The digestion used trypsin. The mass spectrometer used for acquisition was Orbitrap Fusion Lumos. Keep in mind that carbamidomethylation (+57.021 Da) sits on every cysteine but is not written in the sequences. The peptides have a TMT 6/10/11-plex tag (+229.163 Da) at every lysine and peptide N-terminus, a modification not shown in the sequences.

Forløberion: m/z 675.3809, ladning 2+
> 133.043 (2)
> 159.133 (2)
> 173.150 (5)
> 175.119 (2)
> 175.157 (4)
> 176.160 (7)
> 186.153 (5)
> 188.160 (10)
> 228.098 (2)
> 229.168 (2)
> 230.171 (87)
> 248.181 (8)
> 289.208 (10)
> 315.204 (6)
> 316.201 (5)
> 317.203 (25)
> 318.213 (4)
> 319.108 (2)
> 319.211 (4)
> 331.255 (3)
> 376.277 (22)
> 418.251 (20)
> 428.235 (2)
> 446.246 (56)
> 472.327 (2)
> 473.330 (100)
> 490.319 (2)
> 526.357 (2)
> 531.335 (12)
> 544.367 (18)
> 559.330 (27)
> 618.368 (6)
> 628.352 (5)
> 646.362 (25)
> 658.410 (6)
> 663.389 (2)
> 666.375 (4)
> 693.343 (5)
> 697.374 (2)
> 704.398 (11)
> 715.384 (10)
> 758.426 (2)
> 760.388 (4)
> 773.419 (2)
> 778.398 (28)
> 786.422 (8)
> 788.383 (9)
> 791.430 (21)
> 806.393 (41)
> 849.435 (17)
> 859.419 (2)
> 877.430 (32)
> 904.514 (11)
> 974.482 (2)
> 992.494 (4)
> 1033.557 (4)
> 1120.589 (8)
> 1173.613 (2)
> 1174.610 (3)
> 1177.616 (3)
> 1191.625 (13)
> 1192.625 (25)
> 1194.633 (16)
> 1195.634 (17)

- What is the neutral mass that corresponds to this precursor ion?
  Using (m/z − 1.00728) × 2, the mass is 1348.747 Da.

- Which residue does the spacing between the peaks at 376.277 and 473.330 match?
  Difference 97.053, in line with proline (P) (residue mass 97.053).

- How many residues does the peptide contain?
  The peptide has 8 residues.

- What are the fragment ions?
  473.330 y2+, 230.171 cleaved tag, 446.246 b2+, 806.393 b5+, 877.430 b6+, 778.398 a5+, 559.330 b3+, 646.362 b4+, 317.203 b1+, 376.277 y1+, 791.430 y5+, 418.251 a2+, 544.367 y3+, 849.435 a6+, 531.335 a3+, 704.398 y4+, 904.514 y6+, 289.208 a1+, 788.383 b5-H2O+, 618.368 a4+, 628.352 b4-H2O+, 666.375 prec-H2O++, 1033.557 y7+, 133.043 C(cam) immonium, 859.419 b6-H2O+, 428.235 b2-H2O+, 319.108 internal-SCA, 526.357 y3-H2O+, 773.419 y5-H2O+, 974.482 b7+

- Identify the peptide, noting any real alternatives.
    SELSCAPK (99%)

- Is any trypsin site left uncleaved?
  The peptide contains none.